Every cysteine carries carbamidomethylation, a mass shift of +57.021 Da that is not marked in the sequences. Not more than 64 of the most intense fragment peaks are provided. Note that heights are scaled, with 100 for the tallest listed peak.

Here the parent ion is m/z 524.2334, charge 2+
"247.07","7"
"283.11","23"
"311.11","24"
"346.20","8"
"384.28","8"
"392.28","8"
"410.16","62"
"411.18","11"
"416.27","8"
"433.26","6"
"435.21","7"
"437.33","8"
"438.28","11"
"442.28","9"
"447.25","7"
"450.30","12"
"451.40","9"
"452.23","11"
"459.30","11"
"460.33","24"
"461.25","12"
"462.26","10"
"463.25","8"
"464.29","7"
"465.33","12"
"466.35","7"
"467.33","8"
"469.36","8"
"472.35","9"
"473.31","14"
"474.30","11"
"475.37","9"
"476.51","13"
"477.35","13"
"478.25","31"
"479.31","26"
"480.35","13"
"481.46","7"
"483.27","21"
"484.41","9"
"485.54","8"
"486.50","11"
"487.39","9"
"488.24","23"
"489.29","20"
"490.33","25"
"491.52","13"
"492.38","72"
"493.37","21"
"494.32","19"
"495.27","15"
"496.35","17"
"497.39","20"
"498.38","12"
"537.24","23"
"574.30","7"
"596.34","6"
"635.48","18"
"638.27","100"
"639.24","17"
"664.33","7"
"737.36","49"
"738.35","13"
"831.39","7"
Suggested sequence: M[+15.9949]YVTSM[+15.9949]QR
Confidence: 0.99
Mods: oxidation on M1 and oxidation on M6; Chemical formula: C42H70N12O15S2; Calculated mass: 1046.4525 Da; Mass error: -0.2 ppm; Matched intensity: 33%; Protein match: Thiol-dependent reductase 1 (TCDM_06784, V5DBY4); Location: 187-194; Observed mass: 1046.452 Da; Residues the ladder does not order: M1-Y2, M6-R8
Marked peaks: 283.11 a2+; 311.11 b2+; 392.28 b3-H2O+; 410.16 b3+; 411.18 b3+ isotope; 433.26 y3-NH3+; 450.30 y3+; 537.24 y4+; 638.27 y5+; 639.24 y5+ isotope; 737.36 y6+; 738.35 y6+ isotope

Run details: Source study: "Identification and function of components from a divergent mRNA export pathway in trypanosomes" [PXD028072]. This sample is of Trypanosoma cruzi Dm28c origin. The study looks for protein interactors of the mRNA export factors TcSub2 and TceIF4AIII in Trypanosoma cruzi, to find new parts of the trypanosome mRNA maturation and export machinery. Each bait purification is paired with a wild-type control purification. For digestion, trypsin was used. The experiment used LTQ Orbitrap XL ETD as its mass spectrometer. MS2 resolution: low (0.5 m/z tolerance).